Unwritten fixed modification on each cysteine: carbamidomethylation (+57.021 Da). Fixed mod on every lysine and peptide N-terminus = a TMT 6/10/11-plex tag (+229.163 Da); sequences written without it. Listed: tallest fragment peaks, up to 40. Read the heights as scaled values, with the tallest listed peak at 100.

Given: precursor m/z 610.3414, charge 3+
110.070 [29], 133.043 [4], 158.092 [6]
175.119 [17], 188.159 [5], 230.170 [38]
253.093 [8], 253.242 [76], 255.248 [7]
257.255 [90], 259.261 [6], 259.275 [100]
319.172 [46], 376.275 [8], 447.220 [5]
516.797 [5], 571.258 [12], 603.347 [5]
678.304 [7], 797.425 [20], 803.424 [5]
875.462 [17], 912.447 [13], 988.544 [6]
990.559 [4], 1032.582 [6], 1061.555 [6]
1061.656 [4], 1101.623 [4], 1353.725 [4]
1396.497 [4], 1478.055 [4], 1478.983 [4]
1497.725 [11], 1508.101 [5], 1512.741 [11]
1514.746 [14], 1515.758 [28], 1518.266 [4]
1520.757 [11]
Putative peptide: GCIKDIIHDSGR
Conf.: 0.99
PTMs: only the fixed ones; Chemical formula: C72[13C]8H135N21[15N]2O23S; Monoisotopic mass: 1828.0031 Da; Mass error: -0.4 ppm; Share of listed intensity explained: 30%; Bonds covered: 6 of 11; Taxon: Mytilus galloprovincialis; Neutral mass: 1828.002 Da
Ions assigned:
110.070 [29] immonium H, 133.043 [4] immonium C(cam), 158.092 [6] y1-NH3
175.119 [17] y1, 188.159 [5] ?, 230.170 [38] cleaved tag
253.093 [8] ?, 253.242 [76] ?, 255.248 [7] ?
257.255 [90] ?, 259.261 [6] ?, 259.275 [100] ?
319.172 [46] y3, 376.275 [8] ?, 447.220 [5] b2
516.797 [5] b5²⁺, 571.258 [12] y5, 603.347 [5] ?
678.304 [7] ?, 797.425 [20] y7, 803.424 [5] ?
875.462 [17] ?, 912.447 [13] y8, 988.544 [6] ?
990.559 [4] ?, 1032.582 [6] b5, 1061.555 [6] ?
1061.656 [4] ?, 1101.623 [4] ?, 1353.725 [4] ?
1396.497 [4] ?, 1478.055 [4] ?, 1478.983 [4] ?
1497.725 [11] ?, 1508.101 [5] ?, 1512.741 [11] ?
1514.746 [14] ?, 1515.758 [28] ?, 1518.266 [4] ?
1520.757 [11] ?

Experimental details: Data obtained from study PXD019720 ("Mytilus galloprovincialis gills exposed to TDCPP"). Origin (species): Mytilus galloprovincialis. Sample conditions: run type: fraction series; material: gills; mixed conditions: control, solvent control (acetone) and TDCPP 10 µg/L at 7 and 28 days; extract: high pH reversed-phase peptide fraction; fraction: fraction 7. Digestion of the proteins employed trypsin. The peptides were measured on LTQ Orbitrap Elite.